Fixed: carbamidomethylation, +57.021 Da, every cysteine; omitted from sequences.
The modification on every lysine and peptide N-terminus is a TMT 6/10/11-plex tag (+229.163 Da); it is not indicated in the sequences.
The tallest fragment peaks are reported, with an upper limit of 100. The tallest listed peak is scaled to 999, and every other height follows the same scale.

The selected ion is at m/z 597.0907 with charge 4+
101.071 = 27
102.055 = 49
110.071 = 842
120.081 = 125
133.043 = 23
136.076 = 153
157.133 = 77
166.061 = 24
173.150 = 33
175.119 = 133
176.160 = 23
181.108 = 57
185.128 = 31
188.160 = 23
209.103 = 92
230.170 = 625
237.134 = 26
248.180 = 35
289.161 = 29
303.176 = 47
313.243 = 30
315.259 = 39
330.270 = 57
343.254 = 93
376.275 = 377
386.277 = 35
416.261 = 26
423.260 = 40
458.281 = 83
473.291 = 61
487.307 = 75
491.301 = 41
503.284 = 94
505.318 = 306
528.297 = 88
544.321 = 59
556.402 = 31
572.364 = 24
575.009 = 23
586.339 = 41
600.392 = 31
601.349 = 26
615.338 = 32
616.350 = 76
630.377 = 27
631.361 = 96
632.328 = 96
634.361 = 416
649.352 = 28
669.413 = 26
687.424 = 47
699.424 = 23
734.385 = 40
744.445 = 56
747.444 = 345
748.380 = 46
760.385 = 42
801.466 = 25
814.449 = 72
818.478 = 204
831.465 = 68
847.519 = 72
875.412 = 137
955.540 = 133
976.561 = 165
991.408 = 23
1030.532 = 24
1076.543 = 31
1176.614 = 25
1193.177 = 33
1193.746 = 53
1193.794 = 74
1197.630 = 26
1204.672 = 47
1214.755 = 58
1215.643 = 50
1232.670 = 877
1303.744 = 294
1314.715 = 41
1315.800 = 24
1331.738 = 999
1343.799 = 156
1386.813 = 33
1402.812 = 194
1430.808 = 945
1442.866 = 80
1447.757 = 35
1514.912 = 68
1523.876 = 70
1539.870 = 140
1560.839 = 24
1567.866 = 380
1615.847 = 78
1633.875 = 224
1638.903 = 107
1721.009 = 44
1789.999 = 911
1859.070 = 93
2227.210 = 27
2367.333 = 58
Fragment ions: 376.275 (y1) | 505.318 (y2) | 634.361 (y3) | 747.444 (y4) | 818.478 (y5) | 955.540 (y6) | 343.254 (b1) | 503.284 (b2) | 632.328 (b3) | 760.385 (b4) | 875.412 (b5) | 1232.670 (b6) | 1331.738 (b7) | 1430.808 (b8) | 1567.866 (b9) | 1638.903 (b10) | 487.307 (y2-H2O) | 616.350 (y3-H2O) | 1215.643 (b6-NH3) | 1314.715 (b7-NH3) | 315.259 (a1) | 1204.672 (a6) | 1303.744 (a7) | 1402.812 (a8) | 1539.870 (a9) | 1193.177 (parent++) | 157.133 (int. AL-CO) | 181.108 (int. HA-CO) | 185.128 (int. AL) | 209.103 (int. HA) | 237.134 (int. VH) | 473.291 (int. DK) | 556.402 (int. KVV) | 601.349 (int. QDK) | 101.071 (immonium Q) | 102.055 (immonium E) | 110.071 (immonium H) | 133.043 (immonium C(cam)) | 230.170 (whole tag)
Proposed peptide: LCEQDKVVHALEEK
How sure: high, 99%
Mods: only the fixed ones
Explained intensity: 67%
Backbone bonds with an ion: 13 of 13
Organism: Homo sapiens
Observed mass: 2384.334 Da

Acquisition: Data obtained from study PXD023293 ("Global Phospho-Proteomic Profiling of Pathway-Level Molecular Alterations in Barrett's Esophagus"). The material is from Homo sapiens. The sample: material: esophageal biopsy; multiplexed: Barrett's esophagus, paired adjacent normal and non-Barrett's control biopsies. Proteins were subjected to digestion with trypsin. The spectra were recorded on Q Exactive HF-X. Note that fragments of known charge are reported as if singly charged.